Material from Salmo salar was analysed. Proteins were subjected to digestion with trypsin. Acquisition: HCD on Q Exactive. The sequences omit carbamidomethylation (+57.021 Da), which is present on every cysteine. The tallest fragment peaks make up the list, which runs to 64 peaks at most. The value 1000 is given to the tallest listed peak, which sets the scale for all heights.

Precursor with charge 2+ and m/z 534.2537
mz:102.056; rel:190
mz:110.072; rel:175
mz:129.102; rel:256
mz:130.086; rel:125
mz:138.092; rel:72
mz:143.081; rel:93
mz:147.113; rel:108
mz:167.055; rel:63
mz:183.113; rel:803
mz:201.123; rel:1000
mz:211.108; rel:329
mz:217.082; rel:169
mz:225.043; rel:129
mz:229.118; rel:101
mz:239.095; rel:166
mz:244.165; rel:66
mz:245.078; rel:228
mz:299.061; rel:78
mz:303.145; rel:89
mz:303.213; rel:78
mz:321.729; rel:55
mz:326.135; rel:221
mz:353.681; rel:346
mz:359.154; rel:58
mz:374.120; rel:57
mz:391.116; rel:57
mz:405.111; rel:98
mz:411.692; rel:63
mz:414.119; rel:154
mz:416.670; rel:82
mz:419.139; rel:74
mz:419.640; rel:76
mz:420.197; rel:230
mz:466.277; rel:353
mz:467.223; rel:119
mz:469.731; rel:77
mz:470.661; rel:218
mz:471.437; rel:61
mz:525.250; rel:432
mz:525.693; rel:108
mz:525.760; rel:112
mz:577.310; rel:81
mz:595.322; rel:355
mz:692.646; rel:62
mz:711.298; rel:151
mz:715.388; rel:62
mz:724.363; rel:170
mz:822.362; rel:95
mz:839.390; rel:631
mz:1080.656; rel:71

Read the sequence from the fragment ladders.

The precursor ion (m/z 534.2537, charge 2+) has a neutral mass of 1066.493 Da.

y series, read from the C-terminus, beginning at water plus a proton (19.018):
y1 147.113: +128.095 = K
y2 303.213: +156.100 = R
y3 466.277: +163.064 = Y
y4 595.322: +129.045 = E
y5 724.363: +129.041 = E
y6 839.390: +115.027 = D
Step from the last y ion to MH+: 228.11 = a gap (could be D + L/I, or E + V, or M + P, in either order)

Result: <gap 228.11>DEEYRK, incomplete where a mass is shown.

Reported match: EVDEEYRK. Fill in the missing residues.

EV accounts for the 228.11 gap (calc. 228.111).
Its calculated mass is 1066.493 Da, and the precursor gives 1066.493.

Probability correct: 0.99
Annotation: 201.12 (a2+), 839.39 (y6+), 525.25 (parent-H2O++), 595.32 (y4+), 466.28 (y3+), 353.68 (y5-H2O++), 211.11 (b2-H2O+), 129.10 (y1-H2O+), 420.20 (y6++), 245.08 (internal-DE), 326.14 (b3-H2O+), 102.06 (a1+), 724.36 (y5+), 217.08 (internal-DE-CO), 130.09 (y1-NH3+), 147.11 (y1+), 229.12 (b2+), 822.36 (y6-NH3+), 577.31 (y4-H2O+), 303.21 (y2+), 469.73 (y7++), 374.12 (internal-DEE)